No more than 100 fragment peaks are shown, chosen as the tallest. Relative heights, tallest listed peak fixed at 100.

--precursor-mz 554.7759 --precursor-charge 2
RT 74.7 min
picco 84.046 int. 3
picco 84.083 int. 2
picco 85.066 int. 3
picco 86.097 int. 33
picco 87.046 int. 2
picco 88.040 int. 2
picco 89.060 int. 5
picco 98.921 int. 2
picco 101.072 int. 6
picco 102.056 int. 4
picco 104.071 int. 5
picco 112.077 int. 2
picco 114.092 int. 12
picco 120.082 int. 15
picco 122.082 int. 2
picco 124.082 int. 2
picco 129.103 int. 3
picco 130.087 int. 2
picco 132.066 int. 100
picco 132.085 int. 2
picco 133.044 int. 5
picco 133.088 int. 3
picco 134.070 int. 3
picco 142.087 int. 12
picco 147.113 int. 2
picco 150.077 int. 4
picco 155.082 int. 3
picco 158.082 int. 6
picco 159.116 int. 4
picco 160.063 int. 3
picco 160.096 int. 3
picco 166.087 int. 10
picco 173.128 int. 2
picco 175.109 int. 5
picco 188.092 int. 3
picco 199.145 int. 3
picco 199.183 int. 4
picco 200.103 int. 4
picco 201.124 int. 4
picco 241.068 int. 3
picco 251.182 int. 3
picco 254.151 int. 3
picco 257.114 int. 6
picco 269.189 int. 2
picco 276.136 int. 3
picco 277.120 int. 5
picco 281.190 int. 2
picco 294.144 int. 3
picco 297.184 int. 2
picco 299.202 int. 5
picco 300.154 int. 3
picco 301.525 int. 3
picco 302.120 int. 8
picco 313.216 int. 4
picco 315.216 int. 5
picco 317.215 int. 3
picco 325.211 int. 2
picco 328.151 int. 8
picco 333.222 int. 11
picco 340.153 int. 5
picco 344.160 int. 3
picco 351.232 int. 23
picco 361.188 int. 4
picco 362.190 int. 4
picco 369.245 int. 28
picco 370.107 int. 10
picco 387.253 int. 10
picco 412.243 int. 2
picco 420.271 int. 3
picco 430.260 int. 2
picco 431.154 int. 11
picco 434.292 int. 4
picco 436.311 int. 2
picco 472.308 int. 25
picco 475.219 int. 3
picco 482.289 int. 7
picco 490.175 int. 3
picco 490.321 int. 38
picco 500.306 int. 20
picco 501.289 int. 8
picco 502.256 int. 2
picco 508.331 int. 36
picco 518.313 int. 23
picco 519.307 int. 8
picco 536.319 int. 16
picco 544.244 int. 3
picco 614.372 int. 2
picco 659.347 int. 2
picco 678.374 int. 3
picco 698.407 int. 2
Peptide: (fo)-LC(cam)ELLSAQF
Certainty: 55%
Peak annotations: Imm-E-H2O at 84.046 | Imm-L/I at 86.097 | Imm-Q at 101.072 | Imm-E at 102.056 | a(1) at 114.092 | Imm-F at 120.082 | Imm-C(cam) at 133.044 | b(1) at 142.087 | y(1) at 166.087 | y(2)-H2O at 276.136 | y(2)-NH3 at 277.120 | y(2) at 294.144 | b(2) at 302.120 | b(3) at 431.154 | b(4) at 544.244 | y(6) at 678.374

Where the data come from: This one is from Homo sapiens. Sample conditions: material: kidney biopsy, formalin-fixed paraffin-embedded; clinical group: focal segmental glomerulosclerosis (children). Digestion enzyme: trypsin. Mass spectrometer Q Exactive HF, fragmentation HCD.